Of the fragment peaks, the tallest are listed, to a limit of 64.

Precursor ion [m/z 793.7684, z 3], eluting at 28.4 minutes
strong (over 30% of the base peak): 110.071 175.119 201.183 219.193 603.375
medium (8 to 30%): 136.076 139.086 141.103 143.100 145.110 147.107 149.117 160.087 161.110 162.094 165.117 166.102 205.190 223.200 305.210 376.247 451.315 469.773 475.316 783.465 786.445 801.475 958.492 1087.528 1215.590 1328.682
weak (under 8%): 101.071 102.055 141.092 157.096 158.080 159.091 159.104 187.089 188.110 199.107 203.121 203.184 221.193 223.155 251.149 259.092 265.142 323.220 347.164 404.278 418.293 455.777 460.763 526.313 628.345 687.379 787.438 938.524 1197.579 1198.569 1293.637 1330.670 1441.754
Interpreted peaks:
175.12: y1 +R
347.16: y3 +GD
687.38: y6 +INL
786.45: y7 +V
958.49: y9 +GD
1087.53: y10 +E
1215.59: y11 +Q
1328.68: y12 +L
1441.75: y13 +I
376.25: b1 +[iTRAQ8plex]-A
475.32: b2 +V
603.38: b3 +Q
801.48: b5 +PT
938.52: b6 +H
469.77: b6^2
526.31: b7^2 +I
1197.58: y11-H2O
1198.57: y11-NH3
783.47: b5-H2O
460.76: b6-H2O^2
199.11: internal PT
223.16: internal HI-CO
251.15: internal HI
101.07: imm(Q)
102.06: imm(E)
110.07: imm(H)
305.21: tag ion
Possible peptides:
- [iTRAQ8plex]-AVQPTHILQEGDVINLGDR, 0.99
Molecular formula: C96[13C]7H171N30[15N]O33; Calculated monoisotopic mass: 2378.2861 Da; Matched intensity: 53%; Backbone bonds with an ion: 13 of 18; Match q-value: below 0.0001; Species: Acanthochromis polyacanthus; Residues whose order the peaks leave open: P4-T5, G11-D12, I14-L16, G17-D18

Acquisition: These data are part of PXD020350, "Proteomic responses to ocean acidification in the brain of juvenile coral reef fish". Taxon: Acanthochromis polyacanthus. Experimental condition: material: whole brain; time: juvenile, 5 weeks old; extract: protein, tryptic peptides, SCX fractionated; mixed channels: control and elevated CO2 (short-term, long-term, inter-generational) for sensitive and tolerant parental phenotypes. The proteins were cleaved with trypsin. Data acquired on Q Exactive HF.